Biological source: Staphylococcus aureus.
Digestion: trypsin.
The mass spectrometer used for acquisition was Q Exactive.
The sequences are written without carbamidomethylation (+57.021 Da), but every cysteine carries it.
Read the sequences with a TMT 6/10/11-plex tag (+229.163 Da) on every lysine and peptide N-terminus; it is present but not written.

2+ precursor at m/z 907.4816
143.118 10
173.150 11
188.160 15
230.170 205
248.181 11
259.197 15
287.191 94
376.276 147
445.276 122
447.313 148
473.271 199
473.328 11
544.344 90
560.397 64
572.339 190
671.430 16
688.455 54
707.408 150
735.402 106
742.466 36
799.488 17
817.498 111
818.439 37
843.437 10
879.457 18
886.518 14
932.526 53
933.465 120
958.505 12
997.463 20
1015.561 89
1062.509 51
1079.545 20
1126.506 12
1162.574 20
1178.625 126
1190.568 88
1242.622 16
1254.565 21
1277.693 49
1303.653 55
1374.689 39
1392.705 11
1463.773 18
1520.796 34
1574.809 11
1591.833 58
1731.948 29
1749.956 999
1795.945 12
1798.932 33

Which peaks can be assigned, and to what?
y_1+ (376.276) | y_2+ (447.313) | y_3+ (560.397) | y_4+ (688.455) | y_5+ (817.498) | y_6+ (932.526) | y_8+ (1242.622) | b_1+ (287.191) | b_2+ (473.271) | b_3+ (572.339) | b_4+ (735.402) | b_6+ (997.463) | b_7+ (1126.506) | b_8+ (1254.565) | y_4-NH3+ (671.430) | y_5-H2O+ (799.488) | y_7-CH4SO+ (1015.561) | y_8-CH4SO+ (1178.625) | y_9-CH4SO+ (1277.693) | y_10-CH4SO+ (1463.773) | b_5-CH4SO+ (818.439) | b_6-CH4SO+ (933.465) | b_7-CH4SO+ (1062.509) | b_8-CH4SO+ (1190.568) | b_9-CH4SO+ (1303.653) | b_10-CH4SO+ (1374.689) | a_1+ (259.197) | a_2+ (445.276) | a_3+ (544.344) | a_4+ (707.408) | tag ion (230.170)

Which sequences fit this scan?
GWVYM(+15.99)DEQIAK
Certainty: 99%

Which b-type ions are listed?
b1, b2, b3, b4, b6, b7 and b8.

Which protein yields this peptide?
Protein DltD (dltD, A0A6G4N437), residues 366 to 376 (not unique: other genes encoding it, 2).

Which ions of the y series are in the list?
y1, y2, y3, y4, y5, y6 and y8.

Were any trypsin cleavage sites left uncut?
Zero missed sites.